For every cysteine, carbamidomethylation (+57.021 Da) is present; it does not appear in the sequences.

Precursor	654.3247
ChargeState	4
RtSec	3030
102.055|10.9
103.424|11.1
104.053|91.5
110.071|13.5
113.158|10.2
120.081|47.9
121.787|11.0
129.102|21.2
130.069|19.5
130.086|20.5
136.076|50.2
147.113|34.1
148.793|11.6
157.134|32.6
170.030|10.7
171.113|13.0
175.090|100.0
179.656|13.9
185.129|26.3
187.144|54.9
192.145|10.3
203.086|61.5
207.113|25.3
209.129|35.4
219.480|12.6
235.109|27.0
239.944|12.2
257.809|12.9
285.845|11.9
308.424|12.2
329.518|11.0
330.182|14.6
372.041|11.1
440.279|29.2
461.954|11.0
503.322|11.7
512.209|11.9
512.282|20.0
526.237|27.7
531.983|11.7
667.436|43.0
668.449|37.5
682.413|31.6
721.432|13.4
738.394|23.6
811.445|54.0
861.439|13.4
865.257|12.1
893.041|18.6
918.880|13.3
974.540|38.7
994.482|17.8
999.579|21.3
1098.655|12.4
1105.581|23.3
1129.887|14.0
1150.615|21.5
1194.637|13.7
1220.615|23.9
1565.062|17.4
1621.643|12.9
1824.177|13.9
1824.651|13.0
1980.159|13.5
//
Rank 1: MALSFVQRTFNVDMYEEIHRK, 0.60; alternatively anything else, 0.40
Neutral mass: 2613.270 Da
Annotated peaks: 102.055 [imm E], 104.053 [imm M], 110.071 [imm H], 120.081 [imm F], 129.102 [y1-H2O], 130.086 [y1-NH3], 136.076 [imm Y], 147.113 [y1], 175.090 [a2], 203.086 [b2], 440.279 [y3], 811.445 [y6]

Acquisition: This one is from Homo sapiens. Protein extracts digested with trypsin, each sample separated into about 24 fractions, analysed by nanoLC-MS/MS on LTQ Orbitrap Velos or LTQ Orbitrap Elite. Digested with trypsin. Peptides were fragmented with HCD.